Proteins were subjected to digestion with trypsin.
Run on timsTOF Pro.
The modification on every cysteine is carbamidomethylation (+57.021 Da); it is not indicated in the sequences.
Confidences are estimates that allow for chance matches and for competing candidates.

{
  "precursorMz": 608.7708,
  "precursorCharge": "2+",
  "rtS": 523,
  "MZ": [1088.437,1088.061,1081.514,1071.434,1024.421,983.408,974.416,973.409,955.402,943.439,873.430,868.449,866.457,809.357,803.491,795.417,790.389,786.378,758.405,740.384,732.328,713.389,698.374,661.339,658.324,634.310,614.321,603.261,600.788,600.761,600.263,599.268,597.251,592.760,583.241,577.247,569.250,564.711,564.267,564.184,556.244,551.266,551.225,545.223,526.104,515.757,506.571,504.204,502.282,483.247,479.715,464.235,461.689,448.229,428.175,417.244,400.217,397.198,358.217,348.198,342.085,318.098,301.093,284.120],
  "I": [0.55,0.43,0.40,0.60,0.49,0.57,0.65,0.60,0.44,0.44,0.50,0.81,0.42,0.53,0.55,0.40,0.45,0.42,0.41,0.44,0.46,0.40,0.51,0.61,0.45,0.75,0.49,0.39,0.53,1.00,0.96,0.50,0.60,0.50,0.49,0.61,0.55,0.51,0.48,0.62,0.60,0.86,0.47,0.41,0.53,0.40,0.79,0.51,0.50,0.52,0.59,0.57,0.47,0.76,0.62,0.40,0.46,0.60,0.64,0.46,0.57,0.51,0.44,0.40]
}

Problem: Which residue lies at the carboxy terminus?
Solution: Arginine, i.e. R.

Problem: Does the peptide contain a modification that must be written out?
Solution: No, none.

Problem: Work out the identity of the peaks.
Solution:
y3 +WSR: 448.23
y4 +W: 634.31
y7 +DSH: 973.41
y8 +D: 1088.44
b5: 583.24
b7 +WW: 955.40
y8-NH3: 1071.43
b4-H2O: 428.18
b8-H2O: 1024.42
p-NH3++: 600.26
p-NH3++ iso1: 600.76
y7 iso1: 974.42

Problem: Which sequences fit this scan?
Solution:
- KDDSHWWSR (high)

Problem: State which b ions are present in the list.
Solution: b5 and b7.

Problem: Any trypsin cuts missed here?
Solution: Cleavage did not occur after K1; the total is 1.

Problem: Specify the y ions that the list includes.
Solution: y3, y4, y7 and y8.

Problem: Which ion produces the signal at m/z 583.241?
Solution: Ion: b5. m/z: 583.241. Corresponds to the first 5 residues (KDDSH), charge 1+.